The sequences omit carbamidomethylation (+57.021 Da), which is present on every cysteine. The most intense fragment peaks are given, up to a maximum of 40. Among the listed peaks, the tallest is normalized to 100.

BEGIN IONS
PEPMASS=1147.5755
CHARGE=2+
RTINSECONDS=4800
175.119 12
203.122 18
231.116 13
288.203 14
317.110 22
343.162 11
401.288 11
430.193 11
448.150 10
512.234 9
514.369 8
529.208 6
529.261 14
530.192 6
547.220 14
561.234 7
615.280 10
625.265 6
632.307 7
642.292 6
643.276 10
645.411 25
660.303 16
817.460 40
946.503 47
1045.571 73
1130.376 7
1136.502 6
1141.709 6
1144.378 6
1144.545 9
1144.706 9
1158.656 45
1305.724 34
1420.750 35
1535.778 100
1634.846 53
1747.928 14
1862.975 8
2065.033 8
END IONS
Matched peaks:
- y1 +R, 175.12
- y2 +L, 288.20
- y3 +I, 401.29
- y4 +L, 514.37
- y5 +M, 645.41
- y7 +GD, 817.46
- y8 +E, 946.50
- y9 +V, 1045.57
- y10 +I, 1158.66
- y11 +F, 1305.72
- y12 +D, 1420.75
- y13 +D, 1535.78
- y14 +V, 1634.85
- y15 +L, 1747.93
- b2 +VM, 231.12
- b5 +SND, 547.22
- b6 +L, 660.30
- b10, 1136.50
- b5-H2O, 529.21
- b5-NH3, 530.19
- b6-H2O, 642.29
- b6-NH3, 643.28
- a2, 203.12
- a6, 632.31
- int SND, 317.11
- int NDL, 343.16
- int SNDL, 430.19
- int MSND, 448.15
Proposed sequence: VMSNDLVDDFIVEGDMLILR
Est. probability: 0.99
Alternatives: none close
PTMs: none
Elemental formula: C100H164N24O33S2
Monoisotopic mass: 2293.1334 Da
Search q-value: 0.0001
Order taken from the database: V1-M2, S3-D5, G14-D15

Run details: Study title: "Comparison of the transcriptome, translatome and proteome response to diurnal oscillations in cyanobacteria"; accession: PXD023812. Source species: Synechocystis sp. PCC 6803 substr. GT-I. The sample: strain: PCC 6803 substrain GT-I; material: cells; medium: BG-11; setting: turbidostat photobioreactor, artificial day-night light regime, 7% CO2. Digestion enzyme: trypsin. Data were collected with HCD fragmentation on Q Exactive HF.